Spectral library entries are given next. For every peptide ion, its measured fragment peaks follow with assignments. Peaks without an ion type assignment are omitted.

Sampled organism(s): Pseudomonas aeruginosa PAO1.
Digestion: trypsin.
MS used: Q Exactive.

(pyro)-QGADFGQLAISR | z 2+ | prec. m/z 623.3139
• m=86.097;h=43 immonium L/I
• m=120.081;h=49 immonium F
• m=159.076;h=9 internal AD-CO
• m=175.119;h=21 y1+
• m=187.072;h=6 internal AD
• m=201.123;h=6 internal IS
• m=240.098;h=5 b3+
• m=262.151;h=45 y2+
• m=327.129;h=4 a4+
• m=333.157;h=4 internal FGQ
• m=355.125;h=72 b4+
• m=375.235;h=25 y3+
• m=446.273;h=40 y4+
• m=474.197;h=13 a5+
• m=502.193;h=26 b5+
• m=541.207;h=5 b6-H2O+
• m=559.215;h=13 b6+
• m=559.357;h=48 y5+
• m=669.263;h=5 b7-H2O+
• m=687.271;h=11 b7+
• m=687.414;h=19 y6+
• m=727.412;h=14 y7-NH3+
• m=744.436;h=100 y7+
• m=800.357;h=17 b8+
• m=891.503;h=17 y8+
Conf.: 0.99

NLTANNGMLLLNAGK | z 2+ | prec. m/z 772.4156
• m=129.102;h=4 y1-H2O+
• m=147.112;h=4 y1+
• m=200.139;h=100 a2+
• m=204.134;h=3 y2+
• m=211.108;h=4 b2-NH3+
• m=228.134;h=40 b2+
• m=275.173;h=2 y3+
• m=311.170;h=4 b3-H2O+
• m=382.209;h=3 b4-H2O+
• m=389.213;h=8 y4+
• m=502.298;h=7 y5+
• m=615.385;h=4 y6+
• m=728.470;h=3 y7+
• m=763.907;h=4 precursor-NH3++
• m=916.528;h=4 y9+
• m=1215.654;h=7 y12+
Conf.: 0.99

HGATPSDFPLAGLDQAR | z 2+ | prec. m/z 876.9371
• m=167.092;h=3 a2+
• m=175.118;h=9 y1+
• m=195.088;h=33 b2+
• m=248.113;h=13 b3-H2O+
• m=266.124;h=25 b3+
• m=349.160;h=33 b4-H2O+
• m=367.172;h=41 b4+
• m=374.216;h=21 y3+
• m=659.342;h=4 y6+
• m=666.281;h=15 b7+
• m=693.855;h=9 y13++
• m=730.380;h=4 y7+
• m=795.340;h=4 b8-H2O+
• m=813.353;h=9 b8+
• m=843.458;h=3 y8+
• m=867.928;h=29 precursor-H2O++
• m=940.518;h=39 y9+
• m=1087.591;h=45 y10+
• m=1094.525;h=8 b11+
• m=1202.619;h=4 y11+
• m=1289.644;h=4 y12+
• m=1386.703;h=100 y13+
• m=1487.753;h=14 y14+
• m=1558.786;h=18 y15+
• m=1615.801;h=18 y16+
Conf.: 0.99